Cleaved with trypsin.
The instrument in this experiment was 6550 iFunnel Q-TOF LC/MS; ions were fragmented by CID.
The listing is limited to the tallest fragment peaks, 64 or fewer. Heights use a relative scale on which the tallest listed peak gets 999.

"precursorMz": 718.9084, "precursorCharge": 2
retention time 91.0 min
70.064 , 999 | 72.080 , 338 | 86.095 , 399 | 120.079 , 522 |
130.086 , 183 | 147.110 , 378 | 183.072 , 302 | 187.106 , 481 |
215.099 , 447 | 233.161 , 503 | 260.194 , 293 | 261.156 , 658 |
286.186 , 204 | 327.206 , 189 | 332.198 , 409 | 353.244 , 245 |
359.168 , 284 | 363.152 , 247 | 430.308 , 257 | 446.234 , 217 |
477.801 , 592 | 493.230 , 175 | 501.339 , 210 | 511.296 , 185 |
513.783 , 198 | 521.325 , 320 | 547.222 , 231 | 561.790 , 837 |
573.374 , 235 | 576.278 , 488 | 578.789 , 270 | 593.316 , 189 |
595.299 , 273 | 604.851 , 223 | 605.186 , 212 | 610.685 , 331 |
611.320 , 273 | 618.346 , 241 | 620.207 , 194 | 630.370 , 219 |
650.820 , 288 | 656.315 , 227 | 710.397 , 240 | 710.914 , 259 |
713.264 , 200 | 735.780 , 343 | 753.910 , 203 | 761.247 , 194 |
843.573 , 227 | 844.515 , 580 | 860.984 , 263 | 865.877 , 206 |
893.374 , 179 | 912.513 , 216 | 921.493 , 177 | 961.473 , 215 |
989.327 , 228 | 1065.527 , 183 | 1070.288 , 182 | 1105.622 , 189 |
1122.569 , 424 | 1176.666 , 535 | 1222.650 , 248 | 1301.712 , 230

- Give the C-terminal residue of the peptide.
  K = lysine.

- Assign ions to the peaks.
  86.095 = imm(L/I), 120.079 = imm(F), 130.086 = y1-NH3, 233.161 = a2, 260.194 = y2, 261.156 = b2, 332.198 = b3, 430.308 = y4, 446.234 = b4, 501.339 = y5, 576.278 = b5-NH3, 593.316 = b5, 630.370 = y6, 710.397 = precursor-NH3++, 844.515 = y8, 1105.622 = y10, 1176.666 = y11

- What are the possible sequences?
  FLANFLTEAGIIK
Probability: 0.99

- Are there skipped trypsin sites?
  None.

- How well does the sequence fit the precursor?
  The theoretical value, m/z 718.9110, yields a relative error of -3.7 ppm.

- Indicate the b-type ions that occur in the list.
  b2, b3, b4 and b5.